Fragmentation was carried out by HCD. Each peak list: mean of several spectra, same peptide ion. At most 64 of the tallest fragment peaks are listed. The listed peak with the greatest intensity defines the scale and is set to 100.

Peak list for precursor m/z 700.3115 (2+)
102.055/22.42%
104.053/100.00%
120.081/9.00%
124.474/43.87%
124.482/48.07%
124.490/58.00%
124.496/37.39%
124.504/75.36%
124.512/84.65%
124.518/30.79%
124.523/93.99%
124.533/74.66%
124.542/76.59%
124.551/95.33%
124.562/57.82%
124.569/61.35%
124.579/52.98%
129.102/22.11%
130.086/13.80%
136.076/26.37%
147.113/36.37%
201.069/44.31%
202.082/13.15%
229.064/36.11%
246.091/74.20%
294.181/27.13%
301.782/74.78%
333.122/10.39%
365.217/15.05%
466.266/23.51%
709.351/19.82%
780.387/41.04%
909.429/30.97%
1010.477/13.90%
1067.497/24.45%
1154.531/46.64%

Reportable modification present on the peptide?
No modifications to list.

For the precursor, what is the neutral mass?
M = (m/z − 1.00728) × 2 = 1398.608 Da.

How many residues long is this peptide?
It contains 13 residues.

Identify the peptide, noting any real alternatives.
MNSGTEANETAFK (almost certain)

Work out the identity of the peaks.
- 104.05: immonium M
- 246.09: b2
- 1154.53: y11
- 780.39: y7
- 147.11: y1
- 229.06: b2-NH3
- 909.43: y8
- 294.18: y2
- 1067.50: y10
- 466.27: y4
- 102.06: immonium E
- 129.10: y1-H2O
- 709.35: y6
- 365.22: y3
- 1010.48: y9
- 130.09: y1-NH3
- 333.12: b3
- 120.08: immonium F

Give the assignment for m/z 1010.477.
At m/z 1010.477: y9, corresponding to the last 9 residues (TEANETAFK), charge 1+.

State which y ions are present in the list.
y1, y2, y3, y4, y6, y7, y8, y9, y10 and y11.

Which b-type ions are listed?
b2 and b3.